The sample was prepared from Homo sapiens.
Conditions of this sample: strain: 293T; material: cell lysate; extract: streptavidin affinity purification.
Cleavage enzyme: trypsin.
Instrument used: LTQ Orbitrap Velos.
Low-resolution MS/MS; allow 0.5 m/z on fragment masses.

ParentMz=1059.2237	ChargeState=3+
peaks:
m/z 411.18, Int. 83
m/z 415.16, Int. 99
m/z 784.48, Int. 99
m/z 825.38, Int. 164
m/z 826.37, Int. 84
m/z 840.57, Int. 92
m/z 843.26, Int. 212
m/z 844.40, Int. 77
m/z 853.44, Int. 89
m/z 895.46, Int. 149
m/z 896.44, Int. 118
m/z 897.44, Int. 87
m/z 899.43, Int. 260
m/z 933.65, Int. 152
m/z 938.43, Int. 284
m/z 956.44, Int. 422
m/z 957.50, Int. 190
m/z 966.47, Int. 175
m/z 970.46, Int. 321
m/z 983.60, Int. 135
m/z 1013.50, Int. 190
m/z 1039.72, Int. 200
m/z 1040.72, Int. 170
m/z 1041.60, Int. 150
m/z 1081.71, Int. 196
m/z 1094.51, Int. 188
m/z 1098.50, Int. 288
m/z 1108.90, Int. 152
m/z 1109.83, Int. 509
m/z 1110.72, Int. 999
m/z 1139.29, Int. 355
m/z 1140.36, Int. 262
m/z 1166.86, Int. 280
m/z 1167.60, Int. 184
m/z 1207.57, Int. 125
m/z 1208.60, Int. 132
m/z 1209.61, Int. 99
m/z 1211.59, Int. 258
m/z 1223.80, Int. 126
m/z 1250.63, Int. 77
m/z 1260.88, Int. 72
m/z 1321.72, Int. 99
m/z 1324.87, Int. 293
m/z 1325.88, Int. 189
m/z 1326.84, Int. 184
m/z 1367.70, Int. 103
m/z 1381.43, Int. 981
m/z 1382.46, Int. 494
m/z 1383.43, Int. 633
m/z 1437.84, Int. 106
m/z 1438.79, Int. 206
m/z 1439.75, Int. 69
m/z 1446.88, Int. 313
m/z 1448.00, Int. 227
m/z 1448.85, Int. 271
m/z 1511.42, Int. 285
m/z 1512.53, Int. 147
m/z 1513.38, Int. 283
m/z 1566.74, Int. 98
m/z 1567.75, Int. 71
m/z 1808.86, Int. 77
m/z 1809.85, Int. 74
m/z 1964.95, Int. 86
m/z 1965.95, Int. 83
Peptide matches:
* ELGSVDEILGPLTEILEGVLQADQQLMEK(+8) 0.99
Modifications: a heavy SILAC label on K29
Bond coverage: 19 of 28
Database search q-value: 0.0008
Peaks accounted for: 415.16 y3 | 784.48 y6 | 825.38 b8-H2O | 826.37 b8-H2O iso1 | 840.57 b16 2+ | 843.26 b8 | 844.40 b8 iso1 | 899.43 y7 | 933.65 b18 2+ | 938.43 b9-H2O | 956.44 b9 | 957.50 b9 iso1 | 970.46 y8 | 1013.50 b10 | 1039.72 b20 2+ | 1094.51 b21-H2O 2+ | 1098.50 y9 | 1110.72 y20 2+ | 1139.29 b22 2+ | 1167.60 y21 2+ | 1211.59 y10 | 1223.80 y22 2+ | 1260.88 b24 2+ | 1324.87 b25 2+ | 1367.70 y12 | 1381.43 b26 2+ | 1437.84 b27-H2O 2+ | 1438.79 y26 2+ | 1446.88 b27 2+ | 1511.42 b28 2+ | 1566.74 b15 | 1567.75 b15 iso1 | 1808.86 b17 | 1809.85 b17 iso1 | 1964.95 b19 | 1965.95 b19 iso1